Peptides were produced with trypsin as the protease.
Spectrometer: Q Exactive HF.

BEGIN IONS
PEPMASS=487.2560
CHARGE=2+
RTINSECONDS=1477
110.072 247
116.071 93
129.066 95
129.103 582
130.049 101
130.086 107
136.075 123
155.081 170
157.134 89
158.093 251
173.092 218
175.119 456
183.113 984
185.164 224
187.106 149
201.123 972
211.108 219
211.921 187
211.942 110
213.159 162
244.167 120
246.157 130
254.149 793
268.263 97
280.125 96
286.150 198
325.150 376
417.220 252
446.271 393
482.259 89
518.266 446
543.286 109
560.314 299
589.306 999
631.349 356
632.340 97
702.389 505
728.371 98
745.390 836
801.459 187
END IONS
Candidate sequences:
#1 EVNANSLAR	confident, 99%
Elemental formula: C39H68N14O15; Share of listed intensity explained: 37%; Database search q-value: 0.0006; Protein: L-serine dehydratase 2 (sdaB, P30744); Position in protein: 306-314; Species: Escherichia coli
Annotated peaks: 201.123 (a2) | 745.390 (y7) | 175.119 (y1) | 446.271 (y4) | 325.150 (b3-H2O) | 631.349 (y6) | 560.314 (y5) | 158.093 (y1-NH3) | 211.108 (b2-H2O) | 246.157 (y2) | 543.286 (y5-NH3) | 728.371 (b7)